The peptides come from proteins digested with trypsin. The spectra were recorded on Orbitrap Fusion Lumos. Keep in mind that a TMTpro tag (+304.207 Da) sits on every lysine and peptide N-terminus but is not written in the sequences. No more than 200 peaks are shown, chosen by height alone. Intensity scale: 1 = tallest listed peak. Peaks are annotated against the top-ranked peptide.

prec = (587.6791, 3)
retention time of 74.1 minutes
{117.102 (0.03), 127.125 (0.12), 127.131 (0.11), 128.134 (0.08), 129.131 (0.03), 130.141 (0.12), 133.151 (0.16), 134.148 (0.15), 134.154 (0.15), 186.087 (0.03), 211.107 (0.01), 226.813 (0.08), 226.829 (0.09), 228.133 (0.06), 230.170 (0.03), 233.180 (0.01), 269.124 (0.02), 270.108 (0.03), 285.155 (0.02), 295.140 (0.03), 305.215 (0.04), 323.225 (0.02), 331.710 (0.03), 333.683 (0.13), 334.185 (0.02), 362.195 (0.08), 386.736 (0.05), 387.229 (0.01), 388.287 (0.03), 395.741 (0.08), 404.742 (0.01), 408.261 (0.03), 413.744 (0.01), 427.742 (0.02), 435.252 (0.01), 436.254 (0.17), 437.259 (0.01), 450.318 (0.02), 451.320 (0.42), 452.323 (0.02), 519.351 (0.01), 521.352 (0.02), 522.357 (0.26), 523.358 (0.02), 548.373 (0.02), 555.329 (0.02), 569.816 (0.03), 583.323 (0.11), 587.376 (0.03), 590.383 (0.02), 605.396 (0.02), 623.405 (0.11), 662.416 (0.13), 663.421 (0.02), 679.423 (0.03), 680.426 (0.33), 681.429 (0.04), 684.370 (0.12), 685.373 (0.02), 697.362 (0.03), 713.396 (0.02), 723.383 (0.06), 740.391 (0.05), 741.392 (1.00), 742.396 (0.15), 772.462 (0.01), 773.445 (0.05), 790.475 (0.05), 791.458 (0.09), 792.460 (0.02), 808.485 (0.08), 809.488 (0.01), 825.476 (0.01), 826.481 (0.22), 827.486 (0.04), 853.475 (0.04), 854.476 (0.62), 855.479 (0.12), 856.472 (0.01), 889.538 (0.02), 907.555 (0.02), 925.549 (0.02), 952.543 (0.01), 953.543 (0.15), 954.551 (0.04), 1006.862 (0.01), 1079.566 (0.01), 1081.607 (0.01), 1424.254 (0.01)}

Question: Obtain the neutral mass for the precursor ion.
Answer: It is 1760.015 Da, since (m/z − 1.00728) × 3 gives that value.

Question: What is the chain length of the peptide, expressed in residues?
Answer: The peptide is 11 residues long.

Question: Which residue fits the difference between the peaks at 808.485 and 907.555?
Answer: The separation is 99.070, consistent with valine (V) at residue mass 99.068.

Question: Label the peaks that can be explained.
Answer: 451.320 -> y1 +K; 522.357 -> y2 +A; 623.405 -> y3 +T; 680.426 -> y4 +G; 808.485 -> y5 +Q; 404.742 -> y5^2; 907.555 -> y6 +V; 436.254 -> b1 +M; 583.323 -> b2 +F; 684.370 -> b3 +T; 741.392 -> b4 +G; 854.476 -> b5 +I; 953.543 -> b6 +V; 1081.607 -> b7 +Q; 605.396 -> y3-18; 662.416 -> y4-18; 331.710 -> y4-18^2; 790.475 -> y5-18; 791.458 -> y5-17; 395.741 -> y5-18^2; 889.538 -> y6-18; 723.383 -> b4-18; 408.261 -> a1; 555.329 -> a2; 713.396 -> a4; 826.481 -> a5; 925.549 -> a6; 186.087 -> QG internal; 228.133 -> VQ internal; 285.155 -> VQG internal; 305.215 -> intact tag; 127.125 -> tag reporter; 127.131 -> tag reporter; 128.134 -> tag reporter; 129.131 -> tag reporter; 130.141 -> tag reporter; 133.151 -> tag reporter; 134.148 -> tag reporter; 134.154 -> tag reporter; 437.259 -> b1 isotope; 452.323 -> y1 isotope; 523.358 -> y2 isotope; 663.421 -> y4-18 isotope; 681.429 -> y4 isotope; 685.373 -> b3 isotope; 742.396 -> b4 isotope; 792.460 -> y5-17 isotope; 809.488 -> y5 isotope; 827.486 -> a5 isotope; 855.479 -> b5 isotope; 954.551 -> b6 isotope

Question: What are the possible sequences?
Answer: MFTGIVQGTAK
Confidence: 99%